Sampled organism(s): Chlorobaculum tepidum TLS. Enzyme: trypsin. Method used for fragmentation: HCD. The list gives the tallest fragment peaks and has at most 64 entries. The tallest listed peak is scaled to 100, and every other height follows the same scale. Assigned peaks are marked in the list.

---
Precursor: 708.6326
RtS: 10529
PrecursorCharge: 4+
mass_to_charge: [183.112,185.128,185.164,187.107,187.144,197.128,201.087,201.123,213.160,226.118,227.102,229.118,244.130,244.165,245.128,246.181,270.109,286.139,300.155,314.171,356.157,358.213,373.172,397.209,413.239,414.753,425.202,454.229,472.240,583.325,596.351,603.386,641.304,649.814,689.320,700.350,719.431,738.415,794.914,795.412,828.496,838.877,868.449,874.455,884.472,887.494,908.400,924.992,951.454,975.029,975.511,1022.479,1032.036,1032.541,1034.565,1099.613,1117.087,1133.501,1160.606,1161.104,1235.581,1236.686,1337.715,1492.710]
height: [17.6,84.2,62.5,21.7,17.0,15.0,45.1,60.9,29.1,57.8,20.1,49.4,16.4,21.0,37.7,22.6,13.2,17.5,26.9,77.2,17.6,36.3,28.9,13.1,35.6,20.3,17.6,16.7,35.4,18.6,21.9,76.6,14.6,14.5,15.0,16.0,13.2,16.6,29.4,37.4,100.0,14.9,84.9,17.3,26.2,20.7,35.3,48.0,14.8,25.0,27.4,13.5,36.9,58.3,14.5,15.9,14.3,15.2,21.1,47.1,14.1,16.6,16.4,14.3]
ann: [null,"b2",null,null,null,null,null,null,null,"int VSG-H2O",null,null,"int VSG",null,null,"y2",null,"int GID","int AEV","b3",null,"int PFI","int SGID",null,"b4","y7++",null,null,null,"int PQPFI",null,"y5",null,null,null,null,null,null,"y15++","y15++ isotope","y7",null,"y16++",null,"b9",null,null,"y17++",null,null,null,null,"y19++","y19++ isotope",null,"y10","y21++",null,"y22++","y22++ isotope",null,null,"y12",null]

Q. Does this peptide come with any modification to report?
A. Modifications to report: none.

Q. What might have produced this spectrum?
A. LAEVVSGIDVIFGGHTHDGVPQPFIVK, probability 99%

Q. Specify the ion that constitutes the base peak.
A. Peak m/z 828.496 -> y7: the last 7 residues (PQPFIVK), charge 1+.